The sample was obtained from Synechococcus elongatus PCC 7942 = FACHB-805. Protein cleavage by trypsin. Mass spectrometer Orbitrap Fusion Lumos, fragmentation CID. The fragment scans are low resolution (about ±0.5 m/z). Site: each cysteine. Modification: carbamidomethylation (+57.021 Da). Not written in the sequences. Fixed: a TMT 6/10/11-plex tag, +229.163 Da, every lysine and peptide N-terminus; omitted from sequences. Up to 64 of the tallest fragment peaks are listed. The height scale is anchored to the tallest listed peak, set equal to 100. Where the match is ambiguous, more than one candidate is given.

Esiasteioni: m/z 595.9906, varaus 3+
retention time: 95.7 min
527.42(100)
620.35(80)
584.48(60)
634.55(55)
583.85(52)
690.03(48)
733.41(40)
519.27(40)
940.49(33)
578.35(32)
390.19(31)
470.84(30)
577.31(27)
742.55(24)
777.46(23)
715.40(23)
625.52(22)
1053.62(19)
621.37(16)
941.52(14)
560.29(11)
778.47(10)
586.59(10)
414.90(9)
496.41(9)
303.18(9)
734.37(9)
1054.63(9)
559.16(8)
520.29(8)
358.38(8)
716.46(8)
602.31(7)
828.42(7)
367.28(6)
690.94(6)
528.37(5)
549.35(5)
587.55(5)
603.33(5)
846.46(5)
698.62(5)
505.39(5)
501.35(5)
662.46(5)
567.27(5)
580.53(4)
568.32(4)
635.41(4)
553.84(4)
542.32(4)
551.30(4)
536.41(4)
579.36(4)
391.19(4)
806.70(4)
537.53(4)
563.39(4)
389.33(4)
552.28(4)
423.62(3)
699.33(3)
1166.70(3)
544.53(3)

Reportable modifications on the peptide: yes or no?
No, none.

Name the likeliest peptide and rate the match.
ATFLDYLLTESQR
Posterior probability: 0.99

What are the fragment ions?
- y2, 303.18
- y6^2, 367.28
- y3, 390.19
- y3 M+1, 391.19
- y7-H2O^2, 414.90
- b6^2, 470.84
- y8-H2O^2, 496.41
- y4-H2O, 501.35
- y8^2, 505.39
- y4, 519.27
- y4 M+1, 520.29
- b7^2, 527.42
- b3, 549.35
- y9-H2O^2, 553.84
- b8^2, 583.85
- y5-H2O, 602.31
- y5, 620.35
- y5 M+1, 621.37
- b9-H2O^2, 625.52
- b9^2, 634.55
- b4, 662.46
- b10-H2O^2, 690.03
- y6-H2O, 715.40
- y6-H2O M+1, 716.46
- y6, 733.41
- y6 M+1, 734.37
- b11^2, 742.55
- b5, 777.46
- b5 M+1, 778.47
- y7, 846.46
- b6, 940.49
- b6 M+1, 941.52
- b7, 1053.62
- b7 M+1, 1054.63
- b8, 1166.70

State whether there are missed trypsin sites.
Zero.